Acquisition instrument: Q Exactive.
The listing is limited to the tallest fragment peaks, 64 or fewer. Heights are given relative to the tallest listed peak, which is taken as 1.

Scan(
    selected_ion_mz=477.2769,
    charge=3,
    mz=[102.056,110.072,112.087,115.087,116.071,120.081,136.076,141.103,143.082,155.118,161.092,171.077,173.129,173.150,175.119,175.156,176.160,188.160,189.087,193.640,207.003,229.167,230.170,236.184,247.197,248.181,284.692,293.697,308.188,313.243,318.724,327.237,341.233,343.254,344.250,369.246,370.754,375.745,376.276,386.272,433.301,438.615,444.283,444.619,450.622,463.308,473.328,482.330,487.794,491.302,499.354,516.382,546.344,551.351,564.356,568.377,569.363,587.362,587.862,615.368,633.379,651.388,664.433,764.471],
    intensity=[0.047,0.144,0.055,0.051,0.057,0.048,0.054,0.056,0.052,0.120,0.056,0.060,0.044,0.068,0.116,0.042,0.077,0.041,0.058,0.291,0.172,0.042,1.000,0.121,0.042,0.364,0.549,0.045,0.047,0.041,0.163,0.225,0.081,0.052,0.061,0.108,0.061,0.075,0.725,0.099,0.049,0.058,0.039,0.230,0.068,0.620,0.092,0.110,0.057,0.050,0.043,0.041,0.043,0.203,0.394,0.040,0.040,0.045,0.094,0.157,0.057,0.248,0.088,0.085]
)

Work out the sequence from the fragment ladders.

The precursor has m/z 477.2769 and charge 3+, which gives a neutral mass of 1428.809 Da.

y ladder as read from the C-terminus, with water plus a proton (19.018) as the base:
y1 376.276: +357.258 = K(+229.16)
y2 463.308: +87.032 = S
y3 564.356: +101.048 = T
y4 651.388: +87.032 = S
y5 764.471: +113.083 = L/I
Last y ion to whole peptide (MH+): 665.35 = unidentified residues

With a proton (1.007) as the starting point, the b ladder from the N-terminus reads:
b1 386.272: +385.265 = R with the terminal +229.16
b2 499.354: +113.082 = L/I

Between the cleavages of b 499.354 and y 764.471, by the precursor mass: 167.00 = S(+79.97)

Record: peptide [TMT6plex]-RLS[Phospho]LSTSK[TMT6plex], matched; mass 1428.811 Da, calculated. Caveat: nothing in these steps tells L from I.

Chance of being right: 99%
Peak labels:
376.276 → y_1
463.308 → y_2
564.356 → y_3
651.388 → y_4
764.471 → y_5
386.272 → b_1
193.640 → b_1^2+
499.354 → b_2
546.344 → y_3-H2O
633.379 → y_4-H2O
482.330 → b_2-NH3
568.377 → b_3-H3PO4
284.692 → b_3-H3PO4^2+
341.233 → b_4-H3PO4^2+
444.619 → precursor-H3PO4^3+
161.092 → internal-ST-CO
171.077 → internal-ST-H2O
189.087 → internal-ST
112.087 → immonium R-NH3
230.170 → tag ion